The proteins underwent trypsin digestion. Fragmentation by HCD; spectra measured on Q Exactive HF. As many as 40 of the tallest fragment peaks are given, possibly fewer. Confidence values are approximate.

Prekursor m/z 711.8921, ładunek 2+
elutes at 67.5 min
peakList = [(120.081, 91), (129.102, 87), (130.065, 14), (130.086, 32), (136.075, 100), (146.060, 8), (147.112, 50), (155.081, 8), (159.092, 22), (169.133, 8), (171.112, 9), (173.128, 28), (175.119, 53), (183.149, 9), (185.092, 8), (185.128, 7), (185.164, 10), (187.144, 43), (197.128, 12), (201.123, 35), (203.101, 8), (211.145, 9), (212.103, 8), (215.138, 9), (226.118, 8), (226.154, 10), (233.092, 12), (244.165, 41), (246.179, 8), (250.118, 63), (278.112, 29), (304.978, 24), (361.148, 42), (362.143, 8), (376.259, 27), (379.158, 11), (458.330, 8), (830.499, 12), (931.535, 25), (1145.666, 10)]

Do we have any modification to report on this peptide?
No.

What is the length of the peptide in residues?
Length: 13 residues.

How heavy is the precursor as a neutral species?
A neutral mass of 1421.770 Da follows from (m/z − 1.00728) × 2.

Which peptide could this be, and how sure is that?
NYTLTTGVDLVVK [99%]

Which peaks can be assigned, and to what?
136.075 → imm(Y)
129.102 → y1-H2O
250.118 → a2
147.112 → y1
361.148 → b3-H2O
130.086 → y1-NH3
278.112 → b2
931.535 → y9
830.499 → y8
379.158 → b3
1145.666 → y11
246.179 → y2
458.330 → y4

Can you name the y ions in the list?
y1, y2, y4, y8, y9 and y11.